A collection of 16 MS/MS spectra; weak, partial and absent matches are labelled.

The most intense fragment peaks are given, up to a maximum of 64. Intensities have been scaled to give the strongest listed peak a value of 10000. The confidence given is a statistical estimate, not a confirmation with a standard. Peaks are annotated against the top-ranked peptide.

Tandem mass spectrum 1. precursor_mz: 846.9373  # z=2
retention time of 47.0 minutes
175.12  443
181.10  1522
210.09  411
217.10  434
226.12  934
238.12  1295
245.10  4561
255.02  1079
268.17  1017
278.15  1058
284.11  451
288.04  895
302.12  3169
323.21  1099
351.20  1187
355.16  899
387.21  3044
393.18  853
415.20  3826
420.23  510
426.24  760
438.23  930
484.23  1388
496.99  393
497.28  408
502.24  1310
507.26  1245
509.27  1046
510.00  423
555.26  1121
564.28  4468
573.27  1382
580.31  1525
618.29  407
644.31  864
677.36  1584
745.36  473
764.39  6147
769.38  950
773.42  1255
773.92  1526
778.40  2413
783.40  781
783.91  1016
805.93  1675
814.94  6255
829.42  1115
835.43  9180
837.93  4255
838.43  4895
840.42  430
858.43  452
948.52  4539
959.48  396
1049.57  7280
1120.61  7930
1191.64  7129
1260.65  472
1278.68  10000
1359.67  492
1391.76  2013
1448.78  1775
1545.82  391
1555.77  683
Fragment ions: [(175.12, "y1"), (181.10, "b2-CH4SO"), (217.10, "a2"), (238.12, "b3-CH4SO"), (245.10, "b2"), (268.17, "PGL internal"), (284.11, "b3-H2O"), (302.12, "b3"), (351.20, "b4-CH4SO"), (387.21, "a4"), (415.20, "b4"), (426.24, "PGLSA internal"), (484.23, "b5-H2O"), (497.28, "PGLSAA internal"), (502.24, "b5"), (507.26, "y5"), (509.27, "b6-CH4SO"), (555.26, "b6-H2O"), (564.28, "y6"), (573.27, "b6"), (580.31, "b7-CH4SO"), (644.31, "b7"), (677.36, "y7"), (745.36, "b8"), (764.39, "y8"), (773.42, "y17++"), (773.92, "y17++ 13C"), (814.94, "precursor-CH4SO++"), (835.43, "y9"), (837.93, "precursor-H2O++"), (838.43, "precursor-NH3++"), (948.52, "y10"), (1049.57, "y11"), (1120.61, "y12"), (1191.64, "y13"), (1260.65, "y14-H2O"), (1278.68, "y14"), (1391.76, "y15"), (1448.78, "y16"), (1545.82, "y17")]
Possible sequences:
  M[Oxidation]PGLSAATLASLGGTSSR [99%]
Modifications: oxidation on M1
Cleavages seen: 14 of 17
From protein: Leucine-rich repeat flightless-interacting protein 1 (LRRFIP1, Q32MZ4)
Protein positions: 100-117

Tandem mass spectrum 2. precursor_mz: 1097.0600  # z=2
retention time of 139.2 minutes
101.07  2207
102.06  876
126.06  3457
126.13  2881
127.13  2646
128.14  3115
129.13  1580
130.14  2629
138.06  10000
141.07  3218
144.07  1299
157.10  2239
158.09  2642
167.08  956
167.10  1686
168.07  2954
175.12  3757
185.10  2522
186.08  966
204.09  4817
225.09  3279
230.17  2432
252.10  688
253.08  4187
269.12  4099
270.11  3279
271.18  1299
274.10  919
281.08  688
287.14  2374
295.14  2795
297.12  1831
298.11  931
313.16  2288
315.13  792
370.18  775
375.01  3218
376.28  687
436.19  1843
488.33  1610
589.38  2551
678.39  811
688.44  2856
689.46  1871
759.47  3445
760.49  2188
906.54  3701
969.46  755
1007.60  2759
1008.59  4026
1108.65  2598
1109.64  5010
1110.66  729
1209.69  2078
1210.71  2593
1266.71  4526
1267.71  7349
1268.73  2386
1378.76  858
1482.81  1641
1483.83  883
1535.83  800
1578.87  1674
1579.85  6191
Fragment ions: [(101.07, "Imm-Q"), (102.06, "Imm-E"), (158.09, "y1-NH3"), (175.12, "y1"), (271.18, "y2-NH3"), (688.44, "y6"), (759.47, "y7"), (906.54, "y8"), (1007.60, "y9"), (1108.65, "y10"), (1209.69, "y11"), (1210.71, "y11 13C"), (1266.71, "y12"), (1578.87, "y15")]
Possible sequences:
  [Carbamyl]-ASRQEPSQGTTTFAVTSILR [90%]
Modifications: carbamylation on the N-terminus
Cleavages seen: 9 of 19
From protein: Immunoglobulin heavy constant alpha 1 (IGHA1, P01876)
Protein positions: 280-299

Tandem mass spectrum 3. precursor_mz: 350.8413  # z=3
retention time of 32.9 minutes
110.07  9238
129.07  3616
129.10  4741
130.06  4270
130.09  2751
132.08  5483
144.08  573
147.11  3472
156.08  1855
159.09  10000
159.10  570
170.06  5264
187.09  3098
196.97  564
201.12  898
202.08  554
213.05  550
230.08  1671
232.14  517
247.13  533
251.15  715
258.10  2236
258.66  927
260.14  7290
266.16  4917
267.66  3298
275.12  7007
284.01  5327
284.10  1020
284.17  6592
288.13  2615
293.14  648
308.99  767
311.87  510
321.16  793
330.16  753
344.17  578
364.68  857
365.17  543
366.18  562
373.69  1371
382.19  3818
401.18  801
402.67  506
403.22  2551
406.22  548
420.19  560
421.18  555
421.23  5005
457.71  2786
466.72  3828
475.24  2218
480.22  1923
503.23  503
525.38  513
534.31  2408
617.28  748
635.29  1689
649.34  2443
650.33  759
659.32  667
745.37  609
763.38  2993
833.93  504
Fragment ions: [(110.07, "Imm-H"), (129.10, "y1-H2O"), (130.09, "y1-NH3"), (147.11, "y1"), (159.09, "Imm-W"), (202.08, "ND-CO internal"), (230.08, "ND internal"), (247.13, "HH-CO internal"), (251.15, "IH internal"), (260.14, "a2"), (266.16, "y2-H2O"), (267.66, "y4++"), (275.12, "HH internal"), (284.17, "y2"), (288.13, "b2"), (366.18, "DIH internal"), (382.19, "y6++"), (403.22, "y3-H2O"), (421.23, "y3"), (466.72, "y7-NH3++"), (475.24, "y7++"), (480.22, "NDIH internal"), (503.23, "DIHH internal"), (534.31, "y4"), (649.34, "y5"), (745.37, "y6-H2O"), (763.38, "y6")]
Possible sequences:
  TWNDIHHK [99%]
Modifications: none
Cleavages seen: 7 of 7

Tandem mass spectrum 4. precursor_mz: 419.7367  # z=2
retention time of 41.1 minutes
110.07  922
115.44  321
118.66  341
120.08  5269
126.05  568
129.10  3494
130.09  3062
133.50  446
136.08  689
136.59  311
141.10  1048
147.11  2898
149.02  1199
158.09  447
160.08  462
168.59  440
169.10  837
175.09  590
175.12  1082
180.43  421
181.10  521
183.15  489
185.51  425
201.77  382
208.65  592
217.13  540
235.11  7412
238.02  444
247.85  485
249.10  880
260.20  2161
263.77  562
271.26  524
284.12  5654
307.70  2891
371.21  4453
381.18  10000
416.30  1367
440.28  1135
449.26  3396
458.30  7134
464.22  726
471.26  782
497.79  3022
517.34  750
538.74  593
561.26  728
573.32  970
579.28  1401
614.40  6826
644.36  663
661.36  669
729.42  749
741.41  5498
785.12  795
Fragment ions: [(129.10, "y1-H2O"), (130.09, "y1-NH3"), (147.11, "y1"), (260.20, "y2"), (284.12, "PAD internal"), (371.21, "y7++"), (381.18, "b4"), (440.28, "y4-H2O"), (458.30, "y4"), (561.26, "b6-H2O"), (573.32, "y5"), (579.28, "b6"), (644.36, "y6"), (741.41, "y7")]
Possible sequences:
  PPADPTIK [99%]
Modifications: none
Cleavages seen: 6 of 7
From protein: Glutathione S-transferase theta-1 (GSTT1, P30711)
Protein positions: 221-228

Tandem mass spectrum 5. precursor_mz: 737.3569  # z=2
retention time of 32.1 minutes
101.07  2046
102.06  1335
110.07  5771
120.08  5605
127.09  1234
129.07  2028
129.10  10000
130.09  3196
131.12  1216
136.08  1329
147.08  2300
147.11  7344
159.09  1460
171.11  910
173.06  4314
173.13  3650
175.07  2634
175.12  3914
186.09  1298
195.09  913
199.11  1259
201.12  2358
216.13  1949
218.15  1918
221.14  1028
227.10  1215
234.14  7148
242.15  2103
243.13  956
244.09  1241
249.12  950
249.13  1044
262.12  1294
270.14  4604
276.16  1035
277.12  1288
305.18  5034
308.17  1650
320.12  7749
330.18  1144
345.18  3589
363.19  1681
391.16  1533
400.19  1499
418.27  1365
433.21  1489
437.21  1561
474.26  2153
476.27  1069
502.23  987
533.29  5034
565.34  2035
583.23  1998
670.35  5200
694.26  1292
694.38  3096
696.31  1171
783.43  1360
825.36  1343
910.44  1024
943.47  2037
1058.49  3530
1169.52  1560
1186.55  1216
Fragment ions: [(101.07, "Imm-Q"), (102.06, "Imm-E"), (110.07, "Imm-H"), (129.10, "y1-H2O"), (130.09, "y1-NH3"), (147.08, "a2"), (147.11, "y1"), (175.07, "b2"), (216.13, "y2-H2O"), (234.14, "y2"), (270.14, "b3-H2O"), (308.17, "LHG internal"), (345.18, "y3-H2O"), (363.19, "y3"), (437.21, "HGIE internal"), (476.27, "y4"), (533.29, "y5"), (670.35, "y6"), (783.43, "y7"), (943.47, "y8"), (1058.49, "y9"), (1169.52, "y10-NH3"), (1186.55, "y10")]
Possible sequences:
  SSLQDC[Carbamidomethyl]LHGIESK [99%]
Modifications: carbamidomethylation on C6
Cleavages seen: 11 of 12
From protein: Cleavage and polyadenylation specificity factor subunit 6 (CPSF6, Q16630)
Protein positions: 471-483

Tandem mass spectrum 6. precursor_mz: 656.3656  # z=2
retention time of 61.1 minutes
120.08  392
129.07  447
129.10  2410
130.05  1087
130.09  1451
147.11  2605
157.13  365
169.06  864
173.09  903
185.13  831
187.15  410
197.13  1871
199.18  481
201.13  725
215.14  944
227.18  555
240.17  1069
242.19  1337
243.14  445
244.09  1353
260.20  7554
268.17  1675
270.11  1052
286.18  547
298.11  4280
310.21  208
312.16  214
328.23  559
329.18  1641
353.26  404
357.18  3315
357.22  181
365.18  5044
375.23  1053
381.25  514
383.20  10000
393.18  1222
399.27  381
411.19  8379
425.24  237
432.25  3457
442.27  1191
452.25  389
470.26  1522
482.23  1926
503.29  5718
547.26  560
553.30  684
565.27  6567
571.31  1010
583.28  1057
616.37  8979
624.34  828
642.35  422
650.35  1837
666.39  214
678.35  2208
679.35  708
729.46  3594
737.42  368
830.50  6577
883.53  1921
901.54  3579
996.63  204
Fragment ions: [(129.07, "AG internal"), (129.10, "y1-H2O"), (130.09, "y1-NH3"), (147.11, "y1"), (157.13, "IA-CO internal"), (169.06, "b2"), (173.09, "AT internal"), (185.13, "IA internal"), (187.15, "TI-CO internal"), (197.13, "TI-H2O internal"), (199.18, "IL-CO internal"), (215.14, "TI internal"), (227.18, "IL internal"), (242.19, "y2-H2O"), (243.14, "EI internal"), (244.09, "AGD internal"), (260.20, "y2"), (268.17, "IAT-H2O internal"), (270.11, "a3"), (286.18, "IAT internal"), (298.11, "b3"), (310.21, "TIL-H2O internal"), (328.23, "TIL internal"), (357.18, "LAGD internal"), (357.22, "y3-H2O"), (375.23, "y3"), (383.20, "a4"), (393.18, "b4-H2O"), (399.27, "IATI internal"), (411.19, "b4"), (432.25, "y4"), (442.27, "y9-H2O++"), (482.23, "b5"), (503.29, "y5"), (565.27, "b6-H2O"), (583.28, "b6"), (616.37, "y6"), (678.35, "b7-H2O"), (729.46, "y7"), (830.50, "y8"), (883.53, "y9-H2O"), (901.54, "y9")]
Possible sequences:
  [Gln->pyro-Glu]-QGEIATILAGDIK [99%]
Modifications: cyclisation to pyroglutamate on the N-terminus
Cleavages seen: 11 of 12
From protein: Interferon regulatory factor 2-binding protein 1 (IRF2BP1, Q8IU81)
Protein positions: 565-577

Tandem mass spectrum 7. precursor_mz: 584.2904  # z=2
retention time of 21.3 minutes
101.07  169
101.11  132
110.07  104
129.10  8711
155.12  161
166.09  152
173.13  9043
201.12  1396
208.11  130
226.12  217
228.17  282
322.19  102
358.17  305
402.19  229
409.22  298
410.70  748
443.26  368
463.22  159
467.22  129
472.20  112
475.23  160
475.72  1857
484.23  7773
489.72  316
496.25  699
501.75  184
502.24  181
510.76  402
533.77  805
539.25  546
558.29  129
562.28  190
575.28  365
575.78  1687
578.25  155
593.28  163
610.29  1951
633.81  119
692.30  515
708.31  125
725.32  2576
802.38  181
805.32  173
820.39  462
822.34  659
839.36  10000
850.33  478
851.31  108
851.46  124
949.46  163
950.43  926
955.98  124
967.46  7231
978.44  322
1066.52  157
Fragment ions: [(101.11, "Imm-K"), (166.09, "y1"), (173.13, "a2"), (201.12, "b2"), (228.17, "VK internal"), (322.19, "y2"), (358.17, "KND internal"), (409.22, "y3"), (443.26, "b4"), (475.23, "y8-H2O++"), (475.72, "y8-NH3++"), (484.23, "y8++"), (496.25, "y4"), (501.75, "b9++"), (533.77, "y9++"), (558.29, "b5"), (575.28, "precursor-H2O++"), (575.78, "precursor-NH3++"), (610.29, "y5"), (725.32, "y6"), (822.34, "y7-NH3"), (839.36, "y7"), (950.43, "y8-NH3"), (967.46, "y8"), (1066.52, "y9")]
Possible sequences:
  TVKNDNSSRF [99%]
Modifications: none
Cleavages seen: 9 of 9

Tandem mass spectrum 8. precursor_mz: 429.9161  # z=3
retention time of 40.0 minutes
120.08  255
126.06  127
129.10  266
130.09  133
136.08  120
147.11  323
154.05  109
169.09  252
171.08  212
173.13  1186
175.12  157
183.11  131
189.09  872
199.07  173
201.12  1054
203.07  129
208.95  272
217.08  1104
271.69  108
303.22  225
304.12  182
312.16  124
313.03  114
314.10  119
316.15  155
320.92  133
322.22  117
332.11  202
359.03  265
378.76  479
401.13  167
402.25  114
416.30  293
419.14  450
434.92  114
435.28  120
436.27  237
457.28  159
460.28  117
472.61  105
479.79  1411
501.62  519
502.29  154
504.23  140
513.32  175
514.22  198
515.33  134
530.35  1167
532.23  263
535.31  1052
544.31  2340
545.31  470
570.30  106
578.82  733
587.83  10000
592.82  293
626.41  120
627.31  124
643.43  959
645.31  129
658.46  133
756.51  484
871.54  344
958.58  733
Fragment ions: [(129.10, "y1-H2O"), (130.09, "y1-NH3"), (147.11, "y1"), (173.13, "a2"), (183.11, "b2-H2O"), (189.09, "SE-CO internal"), (199.07, "SE-H2O internal"), (201.12, "b2"), (203.07, "SD internal"), (217.08, "SE internal"), (303.22, "y2"), (304.12, "SES internal"), (312.16, "b3-H2O"), (314.10, "ESD-H2O internal"), (316.15, "SDL internal"), (322.22, "y5++"), (332.11, "ESD internal"), (378.76, "y6++"), (416.30, "y3"), (419.14, "SESD internal"), (436.27, "y7++"), (479.79, "y8++"), (504.23, "a5"), (513.32, "y4-NH3"), (514.22, "b5-H2O"), (530.35, "y4"), (532.23, "b5"), (535.31, "y9-H2O++"), (544.31, "y9++"), (578.82, "y10-H2O++"), (587.83, "y10++"), (626.41, "y5-NH3"), (627.31, "b6-H2O"), (643.43, "y5"), (645.31, "b6"), (756.51, "y6"), (871.54, "y7"), (958.58, "y8")]
Possible sequences:
  ISESDLLNLRK [99%]
Modifications: none
Cleavages seen: 10 of 10
From protein: Transketolase-like protein 2 (TKTL2, Q9H0I9)
Protein positions: 93-103

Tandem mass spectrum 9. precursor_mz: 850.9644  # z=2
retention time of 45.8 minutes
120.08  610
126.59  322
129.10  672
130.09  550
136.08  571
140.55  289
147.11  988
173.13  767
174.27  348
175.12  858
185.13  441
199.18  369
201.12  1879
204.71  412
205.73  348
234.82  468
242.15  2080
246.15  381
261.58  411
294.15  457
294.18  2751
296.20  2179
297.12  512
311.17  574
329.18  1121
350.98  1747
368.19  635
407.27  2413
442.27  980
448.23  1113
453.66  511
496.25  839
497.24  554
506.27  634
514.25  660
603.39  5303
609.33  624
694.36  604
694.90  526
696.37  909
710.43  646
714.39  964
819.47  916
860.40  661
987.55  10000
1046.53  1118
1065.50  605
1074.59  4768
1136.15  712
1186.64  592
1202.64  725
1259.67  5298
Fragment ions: [(120.08, "Imm-F"), (129.10, "y1-H2O"), (130.09, "y1-NH3"), (147.11, "y1"), (173.13, "a2"), (201.12, "b2"), (242.15, "IQ internal"), (294.18, "y2"), (296.20, "b3-H2O"), (311.17, "SIQ-H2O internal"), (329.18, "SIQ internal"), (407.27, "y3"), (442.27, "b4"), (603.39, "y5"), (609.33, "b6-H2O"), (694.36, "y13++"), (696.37, "b7-H2O"), (714.39, "b7"), (819.47, "y7"), (987.55, "y9"), (1074.59, "y10"), (1202.64, "y11"), (1259.67, "y12")]
Possible sequences:
  ISIQGQSPASEPVLFK [99%]
Modifications: none
Cleavages seen: 11 of 15
From protein: Fibronectin type III domain-containing protein 5 (FNDC5, Q8NAU1)
Protein positions: 156-171

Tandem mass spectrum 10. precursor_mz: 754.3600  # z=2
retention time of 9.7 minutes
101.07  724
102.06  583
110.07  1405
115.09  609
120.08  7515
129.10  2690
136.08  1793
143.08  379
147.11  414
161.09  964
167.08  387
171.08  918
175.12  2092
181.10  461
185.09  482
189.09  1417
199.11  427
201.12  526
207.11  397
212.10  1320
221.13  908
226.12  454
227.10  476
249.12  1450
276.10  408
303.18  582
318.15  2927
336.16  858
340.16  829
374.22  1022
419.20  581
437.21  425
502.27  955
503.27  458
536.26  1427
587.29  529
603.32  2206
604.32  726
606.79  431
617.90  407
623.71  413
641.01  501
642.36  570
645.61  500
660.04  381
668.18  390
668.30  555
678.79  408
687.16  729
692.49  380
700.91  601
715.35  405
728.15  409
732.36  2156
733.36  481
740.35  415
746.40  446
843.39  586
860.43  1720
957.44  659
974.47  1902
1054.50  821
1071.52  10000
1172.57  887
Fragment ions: [(101.07, "Imm-Q"), (102.06, "Imm-E"), (120.08, "Imm-F"), (161.09, "a2"), (171.08, "b2-H2O"), (175.12, "y1"), (181.10, "TP-H2O internal"), (189.09, "b2"), (199.11, "TP internal"), (212.10, "PN internal"), (221.13, "FT-CO internal"), (249.12, "FT internal"), (303.18, "y2"), (318.15, "b3-H2O"), (336.16, "b3"), (340.16, "PNQ internal"), (374.22, "y3"), (419.20, "b4-H2O"), (437.21, "b4"), (502.27, "y4"), (536.26, "y9++"), (603.32, "y5"), (715.35, "y6-NH3"), (732.36, "y6"), (843.39, "y7-NH3"), (860.43, "y7"), (957.44, "y8-NH3"), (974.47, "y8"), (1054.50, "y9-NH3"), (1071.52, "y9"), (1172.57, "y10")]
Possible sequences:
  TSFTPNQETQAQR [99%]
Modifications: none
Cleavages seen: 11 of 12
From protein: Myeloid cell nuclear differentiation antigen (MNDA, P41218)
Protein positions: 186-198

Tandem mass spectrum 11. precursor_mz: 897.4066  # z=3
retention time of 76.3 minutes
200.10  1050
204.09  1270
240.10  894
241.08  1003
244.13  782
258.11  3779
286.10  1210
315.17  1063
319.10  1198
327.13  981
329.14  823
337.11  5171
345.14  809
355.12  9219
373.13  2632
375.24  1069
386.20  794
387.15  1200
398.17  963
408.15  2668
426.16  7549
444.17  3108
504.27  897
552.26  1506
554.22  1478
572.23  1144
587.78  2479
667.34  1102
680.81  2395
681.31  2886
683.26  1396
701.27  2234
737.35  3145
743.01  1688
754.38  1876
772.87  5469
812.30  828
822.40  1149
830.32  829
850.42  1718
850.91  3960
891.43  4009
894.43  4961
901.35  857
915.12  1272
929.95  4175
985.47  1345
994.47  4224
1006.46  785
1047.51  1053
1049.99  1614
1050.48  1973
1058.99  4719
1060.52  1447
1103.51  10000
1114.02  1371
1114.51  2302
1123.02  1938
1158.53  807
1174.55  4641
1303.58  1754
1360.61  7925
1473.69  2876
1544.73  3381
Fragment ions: [(200.10, "AQ internal"), (240.10, "QE-H2O internal"), (244.13, "y4-NH3++"), (258.11, "QE internal"), (315.17, "ASGV internal"), (329.14, "AQE internal"), (345.14, "EASG internal"), (375.24, "y3"), (387.15, "QEE internal"), (504.27, "y4"), (552.26, "y9++"), (587.78, "y10++"), (667.34, "y5"), (680.81, "y12++"), (681.31, "y12++ 13C"), (737.35, "y13++"), (754.38, "y6"), (772.87, "y14++"), (822.40, "y15++"), (850.91, "y16++"), (891.43, "y7"), (894.43, "y17++"), (929.95, "y18++"), (985.47, "y19-H2O++"), (994.47, "y19++"), (1006.46, "y8"), (1049.99, "y20-H2O++"), (1050.48, "y20-NH3++"), (1058.99, "y20++"), (1103.51, "y9"), (1114.02, "y21-H2O++"), (1114.51, "y21-NH3++"), (1123.02, "y21++"), (1158.53, "y22++"), (1174.55, "y10"), (1303.58, "y11"), (1360.61, "y12"), (1473.69, "y13"), (1544.73, "y14")]
Possible sequences:
  [Acetyl]-TGSSAQEEASGVALGEAPDHSYESLR [99%]
Modifications: acetylation on the N-terminus
Cleavages seen: 20 of 25
From protein: Delta(3,5)-Delta(2,4)-dienoyl-CoA isomerase, mitochondrial (ECH1, Q13011)
Protein positions: 34-59

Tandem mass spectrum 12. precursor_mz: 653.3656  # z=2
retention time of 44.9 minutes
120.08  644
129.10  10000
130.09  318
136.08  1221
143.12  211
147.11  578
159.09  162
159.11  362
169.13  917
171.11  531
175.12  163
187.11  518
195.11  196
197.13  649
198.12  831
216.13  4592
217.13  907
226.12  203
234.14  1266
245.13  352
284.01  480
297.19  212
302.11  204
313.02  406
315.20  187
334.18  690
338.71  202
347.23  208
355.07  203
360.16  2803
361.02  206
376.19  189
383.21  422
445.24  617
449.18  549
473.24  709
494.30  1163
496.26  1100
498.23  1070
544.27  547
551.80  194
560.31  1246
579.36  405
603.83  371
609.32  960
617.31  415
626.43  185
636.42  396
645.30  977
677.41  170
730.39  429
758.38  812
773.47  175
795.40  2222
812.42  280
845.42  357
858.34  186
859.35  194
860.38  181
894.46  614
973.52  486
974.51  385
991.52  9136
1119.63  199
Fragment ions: [(120.08, "Imm-F"), (129.10, "y1-H2O"), (130.09, "y1-NH3"), (147.11, "y1"), (159.09, "Imm-W"), (159.11, "a2"), (169.13, "PV-CO internal"), (187.11, "b2"), (197.13, "PV internal"), (216.13, "y2-H2O"), (234.14, "y2"), (297.19, "b3-H2O"), (302.11, "WD internal"), (315.20, "b3"), (347.23, "y3"), (376.19, "DFL internal"), (383.21, "PVW internal"), (449.18, "WDF internal"), (494.30, "y4"), (496.26, "y8++"), (498.23, "PVWD internal"), (551.80, "y9-NH3++"), (560.31, "y9++"), (603.83, "y10++"), (609.32, "y5"), (645.30, "PVWDF internal"), (758.38, "PVWDFL internal"), (795.40, "y6"), (894.46, "y7"), (973.52, "y8-H2O"), (974.51, "y8-NH3"), (991.52, "y8"), (1119.63, "y9")]
Possible sequences:
  VSKPVWDFLSK [99%]
Modifications: none
Cleavages seen: 10 of 10
From protein: Probable E3 ubiquitin-protein ligase DTX3 (DTX3, Q8N9I9)
Protein positions: 21-31

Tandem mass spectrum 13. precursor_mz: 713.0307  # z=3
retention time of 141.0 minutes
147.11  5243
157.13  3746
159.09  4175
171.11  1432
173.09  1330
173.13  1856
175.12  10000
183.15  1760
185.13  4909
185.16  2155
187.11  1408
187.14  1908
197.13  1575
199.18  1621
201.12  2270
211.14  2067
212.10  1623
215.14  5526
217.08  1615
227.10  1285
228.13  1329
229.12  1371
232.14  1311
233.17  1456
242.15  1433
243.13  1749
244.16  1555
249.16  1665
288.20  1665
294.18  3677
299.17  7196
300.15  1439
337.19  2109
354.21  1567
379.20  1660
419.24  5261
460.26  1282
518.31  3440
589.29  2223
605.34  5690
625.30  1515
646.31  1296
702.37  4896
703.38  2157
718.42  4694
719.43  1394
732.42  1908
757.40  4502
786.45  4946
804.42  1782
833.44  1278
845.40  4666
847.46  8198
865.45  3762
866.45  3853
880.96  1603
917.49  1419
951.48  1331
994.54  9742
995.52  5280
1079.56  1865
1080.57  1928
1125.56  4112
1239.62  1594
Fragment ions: [(175.12, "y1"), (187.11, "a2"), (299.17, "IAN internal"), (419.24, "y3"), (518.31, "y4"), (605.34, "y5"), (718.42, "y6"), (847.46, "y7"), (994.54, "y8"), (1125.56, "y9"), (1239.62, "y10")]
Possible sequences:
  N[Deamidated]VQDQKIANMFELSVPFR [35%]
  NVQ[Deamidated]DQKIANMFELSVPFR [25%]
  NVQDQ[Deamidated]KIANMFELSVPFR [25%]
  NVQDQKIAN[Deamidated]MFELSVPFR [10%]
Positional isomers that this scan does not fully resolve.
From protein: Dedicator of cytokinesis protein 7 (DOCK7, Q96N67)
Protein positions: 1164-1181

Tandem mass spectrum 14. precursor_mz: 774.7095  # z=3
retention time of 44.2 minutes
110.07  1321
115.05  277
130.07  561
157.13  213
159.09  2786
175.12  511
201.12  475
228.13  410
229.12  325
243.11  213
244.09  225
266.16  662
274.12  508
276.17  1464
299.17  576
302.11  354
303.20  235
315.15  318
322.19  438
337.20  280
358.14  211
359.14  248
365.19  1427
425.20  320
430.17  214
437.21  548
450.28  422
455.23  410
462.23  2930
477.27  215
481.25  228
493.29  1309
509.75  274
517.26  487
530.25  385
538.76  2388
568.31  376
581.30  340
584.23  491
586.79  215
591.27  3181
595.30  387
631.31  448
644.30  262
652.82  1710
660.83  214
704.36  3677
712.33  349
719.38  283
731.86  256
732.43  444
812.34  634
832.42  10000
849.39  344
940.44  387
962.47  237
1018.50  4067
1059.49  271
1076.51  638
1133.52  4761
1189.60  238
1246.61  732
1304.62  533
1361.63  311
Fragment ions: [(110.07, "Imm-H"), (115.05, "b1"), (159.09, "Imm-W"), (175.12, "y1"), (201.12, "DI-CO internal"), (228.13, "b2"), (229.12, "DI internal"), (243.11, "NQ internal"), (244.09, "EN internal"), (266.16, "HK internal"), (274.12, "DW-CO internal"), (276.17, "y2"), (302.11, "DW internal"), (315.15, "WGA internal"), (337.20, "a3"), (358.14, "NQD internal"), (359.14, "DWG internal"), (365.19, "b3"), (430.17, "DWGA internal"), (462.23, "y4"), (481.25, "b8++"), (493.29, "b4"), (509.75, "y9++"), (530.25, "b9-NH3++"), (538.76, "b9++"), (584.23, "PENQD internal"), (586.79, "b10-NH3++"), (591.27, "y5"), (595.30, "b10++"), (644.30, "b11-NH3++"), (652.82, "b11++"), (704.36, "y6"), (719.38, "b6"), (832.42, "y8"), (1018.50, "y9"), (1059.49, "b9-NH3"), (1076.51, "b9"), (1133.52, "y10"), (1189.60, "b10"), (1246.61, "y11"), (1304.62, "b11"), (1361.63, "y12")]
Possible sequences:
  [Carbamyl]-ALHKPENQDIDWGALEGETR [99%]
Modifications: carbamylation on the N-terminus
Cleavages seen: 15 of 19
From protein: Plastin-2 (LCP1, P13796)
Protein positions: 376-395

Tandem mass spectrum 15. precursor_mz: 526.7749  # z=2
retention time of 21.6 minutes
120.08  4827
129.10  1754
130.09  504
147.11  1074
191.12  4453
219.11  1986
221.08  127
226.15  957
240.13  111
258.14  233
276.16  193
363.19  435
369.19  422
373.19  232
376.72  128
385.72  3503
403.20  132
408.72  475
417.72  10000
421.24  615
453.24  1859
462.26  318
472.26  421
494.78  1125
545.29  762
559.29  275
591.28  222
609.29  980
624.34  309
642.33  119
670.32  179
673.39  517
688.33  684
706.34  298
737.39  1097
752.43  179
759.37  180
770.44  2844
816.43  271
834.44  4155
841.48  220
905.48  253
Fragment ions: [(120.08, "Imm-F"), (129.10, "y1-H2O"), (130.09, "y1-NH3"), (147.11, "y1"), (191.12, "a2"), (219.11, "b2"), (226.15, "PK internal"), (258.14, "y2-H2O"), (276.16, "y2"), (363.19, "y3"), (369.19, "y6++"), (373.19, "PKM[Oxidation] internal"), (385.72, "y7-CH4SO++"), (408.72, "y7-H2O++"), (417.72, "y7++"), (421.24, "y8-CH4SO++"), (453.24, "y8++"), (462.26, "y4"), (472.26, "PKM[Oxidation]V internal"), (494.78, "precursor-CH4SO++"), (545.29, "y5-CH4SO"), (559.29, "PKM[Oxidation]VS internal"), (591.28, "y5-H2O"), (609.29, "y5"), (673.39, "y6-CH4SO"), (688.33, "PKM[Oxidation]VSE internal"), (737.39, "y6"), (770.44, "y7-CH4SO"), (816.43, "y7-H2O"), (834.44, "y7"), (841.48, "y8-CH4SO"), (905.48, "y8")]
Possible sequences:
  FAPKM[Oxidation]VSEK [99%]
Modifications: oxidation on M5
Cleavages seen: 8 of 8
From protein: Ras GTPase-activating-like protein IQGAP2 (IQGAP2, Q13576)
Protein positions: 82-90

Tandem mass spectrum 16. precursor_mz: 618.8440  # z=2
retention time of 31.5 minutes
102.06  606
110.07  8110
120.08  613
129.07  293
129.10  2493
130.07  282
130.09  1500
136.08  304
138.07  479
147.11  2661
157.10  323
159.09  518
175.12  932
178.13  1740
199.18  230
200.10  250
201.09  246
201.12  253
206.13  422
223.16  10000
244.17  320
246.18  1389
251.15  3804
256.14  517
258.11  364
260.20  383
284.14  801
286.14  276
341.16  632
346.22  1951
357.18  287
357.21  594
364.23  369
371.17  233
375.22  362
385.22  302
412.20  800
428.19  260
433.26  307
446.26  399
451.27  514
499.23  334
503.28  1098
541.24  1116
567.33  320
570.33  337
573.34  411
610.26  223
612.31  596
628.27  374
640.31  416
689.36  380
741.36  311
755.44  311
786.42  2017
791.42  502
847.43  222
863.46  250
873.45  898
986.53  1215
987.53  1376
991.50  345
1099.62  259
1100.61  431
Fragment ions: [(102.06, "Imm-E"), (110.07, "Imm-H"), (129.07, "GA internal"), (129.10, "y1-H2O"), (130.09, "y1-NH3"), (147.11, "y1"), (159.09, "Imm-W"), (201.09, "AE internal"), (201.12, "LS internal"), (223.16, "a2"), (246.18, "y2"), (251.15, "b2"), (256.14, "PW-CO internal"), (258.11, "GAE internal"), (284.14, "PW internal"), (341.16, "PWG internal"), (346.22, "b3-H2O"), (357.18, "GAEV internal"), (357.21, "y3-H2O"), (364.23, "b3"), (371.17, "SPW internal"), (375.22, "y3"), (412.20, "PWGA internal"), (428.19, "SPWG internal"), (433.26, "b4-H2O"), (446.26, "y4"), (451.27, "b4"), (503.28, "y5"), (541.24, "PWGAE internal"), (640.31, "PWGAEV internal"), (689.36, "y6"), (786.42, "y7"), (791.42, "b7"), (873.45, "y8"), (986.53, "y9"), (987.53, "y9 13C"), (991.50, "b9"), (1099.62, "y10")]
Possible sequences:
  HILSPWGAEVK [99%]
Modifications: none
Cleavages seen: 10 of 10
From protein: Poly [ADP-ribose] polymerase 1 (PARP1, P09874)
Protein positions: 476-486

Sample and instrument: Sample: Homo sapiens. Frag. method: HCD.